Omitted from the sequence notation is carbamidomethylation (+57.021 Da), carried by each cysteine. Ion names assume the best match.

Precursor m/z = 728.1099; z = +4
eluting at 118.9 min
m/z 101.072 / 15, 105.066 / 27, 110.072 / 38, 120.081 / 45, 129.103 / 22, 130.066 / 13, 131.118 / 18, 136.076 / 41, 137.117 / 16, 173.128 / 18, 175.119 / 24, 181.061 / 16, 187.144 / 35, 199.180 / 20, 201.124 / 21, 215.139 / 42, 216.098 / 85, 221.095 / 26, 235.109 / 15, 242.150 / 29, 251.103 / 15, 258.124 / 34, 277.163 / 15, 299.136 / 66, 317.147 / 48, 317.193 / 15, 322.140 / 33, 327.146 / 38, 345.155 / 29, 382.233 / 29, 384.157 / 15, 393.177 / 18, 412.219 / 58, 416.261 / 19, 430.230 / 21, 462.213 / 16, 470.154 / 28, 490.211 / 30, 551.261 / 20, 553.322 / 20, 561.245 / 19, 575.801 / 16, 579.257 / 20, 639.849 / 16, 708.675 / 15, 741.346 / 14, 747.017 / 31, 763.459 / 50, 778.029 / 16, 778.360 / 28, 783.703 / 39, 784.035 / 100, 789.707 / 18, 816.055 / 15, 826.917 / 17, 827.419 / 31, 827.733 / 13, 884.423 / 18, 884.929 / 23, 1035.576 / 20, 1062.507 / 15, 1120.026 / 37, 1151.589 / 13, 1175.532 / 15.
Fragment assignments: y1 = 175.12, y3 = 317.19, y4 = 416.26, y5 = 553.32, y5++ = 277.16, y7 = 763.46, y7++ = 382.23, y10 = 1035.58, y11++ = 575.80, y12++ = 639.85, y15++ = 826.92, y16++ = 884.42, y20++ = 1062.51, y20+++ = 708.68, y21++ = 1120.03, y21+++ = 747.02, y22+++ = 789.71, b2 = 216.10, b3 = 317.15, b4 = 430.23, y22-NH3++ = 1175.53, b3-H2O = 299.14, b4-H2O = 412.22, TL-CO internal = 187.14, TL internal = 215.14, IQ internal = 242.15, immonium Q = 101.07, immonium H = 110.07, y15++ isotope = 827.42, y16++ isotope = 884.93
Interpretation: SQTLIQN[Deamidated]GGEIDCVDKDGNTPLHVAAR, probability 98%
Mods: deamidation on N7 | Elemental formula: C120H197N37O45S | Calculated mass: 2908.3985 Da | Mass error: +4.1 ppm | Share of listed intensity explained: 51% | Backbone bonds with an ion: 16 of 26 | From protein: Serine/threonine-protein phosphatase 6 regulatory ankyrin repeat subunit B (ANKRD44, Q8N8A2) | Protein's organism: Homo sapiens | Precursor neutral mass: 2908.410 Da | Residues the ladder does not order: S1-Q2, G8-I11, C13-D15, G18-T20, P21-L22

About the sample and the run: The sample derives from Homo sapiens. The protease used was trypsin. The data were collected using HCD fragmentation.